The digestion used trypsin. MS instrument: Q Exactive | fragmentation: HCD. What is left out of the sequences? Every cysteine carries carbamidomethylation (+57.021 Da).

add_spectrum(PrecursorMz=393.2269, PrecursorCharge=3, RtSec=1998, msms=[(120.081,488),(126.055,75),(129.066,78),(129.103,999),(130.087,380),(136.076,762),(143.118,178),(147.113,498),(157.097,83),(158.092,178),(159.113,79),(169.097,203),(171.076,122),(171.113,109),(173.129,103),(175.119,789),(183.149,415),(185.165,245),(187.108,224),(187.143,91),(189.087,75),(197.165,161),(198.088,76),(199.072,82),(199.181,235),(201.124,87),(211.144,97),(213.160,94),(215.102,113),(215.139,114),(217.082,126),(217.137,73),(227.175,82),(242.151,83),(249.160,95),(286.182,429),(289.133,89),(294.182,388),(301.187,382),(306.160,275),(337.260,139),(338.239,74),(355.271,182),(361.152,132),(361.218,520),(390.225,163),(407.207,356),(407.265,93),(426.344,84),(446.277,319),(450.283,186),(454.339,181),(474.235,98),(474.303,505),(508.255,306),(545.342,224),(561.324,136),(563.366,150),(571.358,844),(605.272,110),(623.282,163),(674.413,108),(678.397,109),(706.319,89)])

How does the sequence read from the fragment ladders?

Precursor neutral mass is 1176.659 Da (m/z 393.2269, charge state 3+).

The y series is read from the C-terminus and starts from water plus a proton (19.018):
y1 175.119: +156.101 = R
y2 306.160: +131.041 = M
y3 407.207: +101.047 = T
y4 508.255: +101.048 = T
y5 623.282: +115.027 = D
Last y ion to whole peptide (MH+): 554.38 = a gap (residues unknown)

Series: b; read from: N-terminus; start: a proton (1.007):
b 355.271: +354.264 = a gap (residues unknown)
b 454.339: +99.068 = V

The complement of y 623.282 lies 101.05 from b 454.339: T

These singly charged ions give only part of the sequence: [354.264 Da]VTDTTMR.

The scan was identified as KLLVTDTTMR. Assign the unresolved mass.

354.264 = KLL (calculated 354.263)
Whole peptide: calculated 1176.654 Da, measured 1176.659.

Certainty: 99%
Fragment ions:
175.119,y1
306.160,y2
407.207,y3
508.255,y4
623.282,y5
355.271,b3
454.339,b4
158.092,y1-NH3
289.133,y2-NH3
605.272,y5-H2O
706.319,y6-H2O
337.260,b3-H2O
426.344,a4